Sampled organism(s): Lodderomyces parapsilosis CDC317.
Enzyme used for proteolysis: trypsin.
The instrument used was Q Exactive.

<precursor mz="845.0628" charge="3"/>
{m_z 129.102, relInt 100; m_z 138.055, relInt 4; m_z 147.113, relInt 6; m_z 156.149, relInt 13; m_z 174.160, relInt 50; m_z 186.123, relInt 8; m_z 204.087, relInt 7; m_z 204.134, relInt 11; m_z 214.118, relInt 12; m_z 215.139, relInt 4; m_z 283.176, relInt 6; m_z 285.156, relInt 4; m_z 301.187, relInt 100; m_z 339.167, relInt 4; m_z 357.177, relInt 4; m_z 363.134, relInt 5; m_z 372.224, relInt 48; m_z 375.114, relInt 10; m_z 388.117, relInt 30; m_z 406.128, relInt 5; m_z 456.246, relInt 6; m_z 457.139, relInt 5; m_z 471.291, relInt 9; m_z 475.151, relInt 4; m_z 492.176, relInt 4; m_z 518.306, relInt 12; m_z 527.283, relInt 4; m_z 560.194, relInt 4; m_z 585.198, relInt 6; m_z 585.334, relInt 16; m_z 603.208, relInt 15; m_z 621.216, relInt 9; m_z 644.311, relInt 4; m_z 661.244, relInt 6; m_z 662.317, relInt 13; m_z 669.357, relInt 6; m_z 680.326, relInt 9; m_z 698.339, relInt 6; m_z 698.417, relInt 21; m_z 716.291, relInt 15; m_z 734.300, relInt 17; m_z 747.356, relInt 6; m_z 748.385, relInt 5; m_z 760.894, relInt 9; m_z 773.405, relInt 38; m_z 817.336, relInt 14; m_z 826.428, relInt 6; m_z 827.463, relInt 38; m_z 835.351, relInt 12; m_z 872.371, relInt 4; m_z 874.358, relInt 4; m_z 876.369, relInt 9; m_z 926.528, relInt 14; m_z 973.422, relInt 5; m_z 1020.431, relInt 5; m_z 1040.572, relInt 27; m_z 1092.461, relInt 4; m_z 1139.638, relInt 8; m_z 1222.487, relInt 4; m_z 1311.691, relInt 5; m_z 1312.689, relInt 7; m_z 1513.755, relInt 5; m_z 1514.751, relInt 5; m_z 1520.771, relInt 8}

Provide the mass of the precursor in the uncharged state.
The calculation (m/z − 1.00728) × 3 returns 2532.167 Da.

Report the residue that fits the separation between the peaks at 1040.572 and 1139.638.
It works out to 99.066, which fits valine (V) (residue mass 99.068).

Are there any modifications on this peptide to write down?
Yes. Mods: oxidation on M3 and deamidation on N10.

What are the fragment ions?
y1 147.113
y2 204.134
y3 301.187
y4 372.224
y5 471.291
y6 585.334
y7 698.417
y8 827.463
y9 926.528
y10 1040.572
y11 1139.638
y13 1311.691
y15 1513.755
b3 406.128
b5 621.216
b6 734.300
b7 835.351
b9 1020.431
b11 1222.487
y1-H2O 129.102
y2-H2O 186.123
y3-H2O 283.176
b3-H2O 388.117
b4-H2O 475.151
b5-H2O 603.208
b6-H2O 716.291
b7-H2O 817.336
b8-H2O 874.358
internal VN 214.118
internal LT 215.139
internal NVA 285.156
internal EIN-H2O 339.167
internal EIN 357.177
internal M[Oxidation]SQ 363.134
internal N[Deamidated]SGD 375.114
internal NVEI 456.246
internal EM[Oxidation]SQ 492.176
y13 isotope 1312.689
y15 isotope 1514.751

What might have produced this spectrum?
EEM[Oxidation]SQLTGQN[Deamidated]SGDVNVEINVAPGK
Certainty: 95%

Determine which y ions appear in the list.
y1, y2, y3, y4, y5, y6, y7, y8, y9, y10, y11, y13 and y15.

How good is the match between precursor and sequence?
Since the calculated m/z is 845.0623, the error works out to +0.6 ppm.